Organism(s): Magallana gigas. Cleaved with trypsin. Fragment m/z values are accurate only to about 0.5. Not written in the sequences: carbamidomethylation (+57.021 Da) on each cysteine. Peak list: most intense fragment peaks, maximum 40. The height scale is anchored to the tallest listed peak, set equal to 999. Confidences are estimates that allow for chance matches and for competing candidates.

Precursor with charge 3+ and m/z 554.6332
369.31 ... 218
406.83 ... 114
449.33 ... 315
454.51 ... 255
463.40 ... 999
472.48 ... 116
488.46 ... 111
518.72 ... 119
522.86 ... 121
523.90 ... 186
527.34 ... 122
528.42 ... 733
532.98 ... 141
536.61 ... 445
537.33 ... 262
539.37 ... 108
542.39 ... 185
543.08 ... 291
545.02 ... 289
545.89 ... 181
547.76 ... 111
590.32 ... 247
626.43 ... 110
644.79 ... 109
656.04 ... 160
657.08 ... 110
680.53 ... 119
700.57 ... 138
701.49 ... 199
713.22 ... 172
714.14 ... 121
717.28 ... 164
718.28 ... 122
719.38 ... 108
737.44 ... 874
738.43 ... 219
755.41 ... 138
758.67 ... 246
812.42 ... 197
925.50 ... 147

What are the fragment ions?
369.31 y6(2+) or b6-H2O(2+), 406.83 b7(2+), 454.51 y8(2+) or b8-H2O(2+), 463.40 b8(2+), 518.72 y9(2+), 536.61 b9(2+), 590.32 y5, 626.43 b5, 644.79 b11(2+), 701.49 b12(2+), 737.44 y6, 738.43 y6+i, 755.41 b6, 758.67 b13(2+), 812.42 b7, 925.50 b8

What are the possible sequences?
1. LRNEIEGIFDTLNK (secure)

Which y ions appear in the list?
y5, y6 and y9.

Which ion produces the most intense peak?
Assignment for m/z 463.40: b8(2+), i.e. the first 8 residues (LRNEIEGI), charge 2+.

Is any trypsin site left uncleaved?
Yes, 1; the enzyme did not cut after R2.